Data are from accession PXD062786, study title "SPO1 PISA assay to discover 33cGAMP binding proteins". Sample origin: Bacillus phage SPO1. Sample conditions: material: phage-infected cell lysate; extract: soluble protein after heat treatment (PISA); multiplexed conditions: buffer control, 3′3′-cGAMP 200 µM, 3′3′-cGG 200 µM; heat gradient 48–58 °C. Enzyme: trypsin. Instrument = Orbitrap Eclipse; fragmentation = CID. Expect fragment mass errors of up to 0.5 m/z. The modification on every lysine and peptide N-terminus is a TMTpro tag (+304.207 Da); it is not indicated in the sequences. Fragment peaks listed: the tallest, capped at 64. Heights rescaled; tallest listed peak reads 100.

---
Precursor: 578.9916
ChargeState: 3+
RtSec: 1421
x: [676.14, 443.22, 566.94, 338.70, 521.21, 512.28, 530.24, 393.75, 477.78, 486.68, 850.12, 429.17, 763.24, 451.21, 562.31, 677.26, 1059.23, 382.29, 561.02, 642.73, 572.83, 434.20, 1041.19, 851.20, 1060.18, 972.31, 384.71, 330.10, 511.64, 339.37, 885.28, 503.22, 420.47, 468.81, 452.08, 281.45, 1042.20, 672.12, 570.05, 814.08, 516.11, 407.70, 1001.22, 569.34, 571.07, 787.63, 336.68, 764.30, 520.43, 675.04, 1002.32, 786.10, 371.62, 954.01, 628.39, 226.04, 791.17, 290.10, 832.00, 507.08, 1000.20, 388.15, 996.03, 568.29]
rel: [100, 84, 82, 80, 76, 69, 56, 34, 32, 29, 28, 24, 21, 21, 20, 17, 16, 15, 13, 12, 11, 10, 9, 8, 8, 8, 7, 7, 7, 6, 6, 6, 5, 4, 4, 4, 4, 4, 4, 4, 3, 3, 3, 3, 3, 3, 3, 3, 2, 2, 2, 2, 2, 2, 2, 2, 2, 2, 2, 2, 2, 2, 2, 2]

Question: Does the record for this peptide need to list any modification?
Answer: The answer is no.

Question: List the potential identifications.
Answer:
#1 EHTNVSSPQK: 0.99

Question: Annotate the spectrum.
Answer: 451.21 [y1]; 226.04 [y1^2]; 676.14 [y3]; 338.70 [y3^2]; 763.24 [y4]; 382.29 [y4^2]; 850.12 [y5]; 672.12 [b3]; 786.10 [b4]; 393.75 [b4^2]; 885.28 [b5]; 443.22 [b5^2]; 972.31 [b6]; 486.68 [b6^2]; 1059.23 [b7]; 530.24 [b7^2]; 642.73 [b9^2]; 561.02 [y2-H2O]; 477.78 [b6-H2O^2]; 1041.19 [b7-H2O]; 521.21 [b7-H2O^2]; 572.83 [precursor-H2O^3]; 452.08 [y1 isotope]; 677.26 [y3 isotope]; 764.30 [y4 isotope]; 851.20 [y5 isotope]; 1042.20 [b7-H2O isotope]; 1060.18 [b7 isotope]